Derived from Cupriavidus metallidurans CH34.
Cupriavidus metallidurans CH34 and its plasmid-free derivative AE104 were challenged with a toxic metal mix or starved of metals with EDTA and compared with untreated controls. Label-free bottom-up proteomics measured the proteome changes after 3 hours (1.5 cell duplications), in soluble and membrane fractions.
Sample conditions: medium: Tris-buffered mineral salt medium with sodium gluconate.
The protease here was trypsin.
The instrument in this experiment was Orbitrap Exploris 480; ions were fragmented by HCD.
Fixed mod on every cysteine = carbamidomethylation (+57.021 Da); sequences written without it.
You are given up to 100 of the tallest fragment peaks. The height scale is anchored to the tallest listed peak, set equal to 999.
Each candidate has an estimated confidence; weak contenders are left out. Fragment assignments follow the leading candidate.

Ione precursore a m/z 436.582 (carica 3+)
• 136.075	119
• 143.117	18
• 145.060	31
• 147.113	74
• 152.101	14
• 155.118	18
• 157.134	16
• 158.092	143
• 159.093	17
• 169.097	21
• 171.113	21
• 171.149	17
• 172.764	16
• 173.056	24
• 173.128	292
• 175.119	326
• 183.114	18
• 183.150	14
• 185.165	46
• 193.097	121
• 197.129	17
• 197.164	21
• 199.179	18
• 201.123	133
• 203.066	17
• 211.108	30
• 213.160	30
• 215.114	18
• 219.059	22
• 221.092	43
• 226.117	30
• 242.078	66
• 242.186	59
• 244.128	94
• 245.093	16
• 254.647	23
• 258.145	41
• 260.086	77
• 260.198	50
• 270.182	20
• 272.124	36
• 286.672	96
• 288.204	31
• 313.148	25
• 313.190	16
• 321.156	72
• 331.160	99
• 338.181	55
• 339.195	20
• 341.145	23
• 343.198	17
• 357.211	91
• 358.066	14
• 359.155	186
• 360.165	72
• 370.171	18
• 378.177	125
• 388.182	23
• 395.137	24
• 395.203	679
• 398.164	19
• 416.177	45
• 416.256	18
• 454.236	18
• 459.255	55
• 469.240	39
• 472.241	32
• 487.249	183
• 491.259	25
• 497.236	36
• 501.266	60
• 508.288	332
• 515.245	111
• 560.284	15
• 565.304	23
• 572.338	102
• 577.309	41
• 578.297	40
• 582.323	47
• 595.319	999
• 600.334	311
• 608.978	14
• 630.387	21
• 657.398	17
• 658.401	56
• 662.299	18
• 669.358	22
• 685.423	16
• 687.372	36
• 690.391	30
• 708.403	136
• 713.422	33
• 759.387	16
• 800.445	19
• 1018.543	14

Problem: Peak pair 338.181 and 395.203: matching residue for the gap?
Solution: Delta = 57.022; match: glycine (G) (residue mass 57.021).

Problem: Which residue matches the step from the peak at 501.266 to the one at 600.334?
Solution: gap=99.068; residue=valine (V); residue mass=99.068

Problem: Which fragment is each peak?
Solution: 136.08 -> imm Y, 143.12 -> LG-CO internal, 145.06 -> SG internal, 158.09 -> y1-NH3, 159.09 -> y1-NH3 13C, 171.11 -> LG internal, 173.13 -> IS-CO internal, 175.12 -> y1, 183.11 -> IS-H2O internal, 185.17 -> VI-CO internal, 193.10 -> GY-CO internal, 201.12 -> IS internal, 203.07 -> DS internal, 213.16 -> VI internal, 221.09 -> GY internal, 242.08 -> DSG-H2O internal, 242.19 -> b2, 244.13 -> KD internal, 254.65 -> y4++, 258.15 -> SLG internal, 260.09 -> DSG internal, 270.18 -> GVI internal, 313.15 -> KDS-H2O internal, 321.16 -> y2-NH3, 331.16 -> KDS internal, 338.18 -> y2, 357.21 -> b3, 359.16 -> DSGV internal, 378.18 -> y3-NH3, 388.18 -> KDSG internal, 395.20 -> y3, 491.26 -> y4-NH3, 501.27 -> b5, 508.29 -> y4, 572.34 -> a6, 577.31 -> y5-H2O, 578.30 -> y5-NH3, 582.32 -> b6-H2O, 595.32 -> y5, 600.33 -> b6, 685.42 -> a7, 690.39 -> y6-H2O, 708.40 -> y6, 713.42 -> b7, 800.45 -> b8

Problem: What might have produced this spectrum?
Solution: {"IKDSGVISLGYR": 0.99}

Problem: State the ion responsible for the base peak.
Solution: The peak at m/z 595.319 is y5: the last 5 residues (SLGYR), charge 1+.

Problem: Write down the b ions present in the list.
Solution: b2, b3, b5, b6, b7 and b8.

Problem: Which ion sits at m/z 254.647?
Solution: It is y4++ at m/z 254.647: the last 4 residues (LGYR), charge 2+.

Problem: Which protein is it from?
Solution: Glutamate and aspartate transporter subunit periplasmic-binding component of ABC superfamily (gltI, Q1LQI9), residues 38 to 49.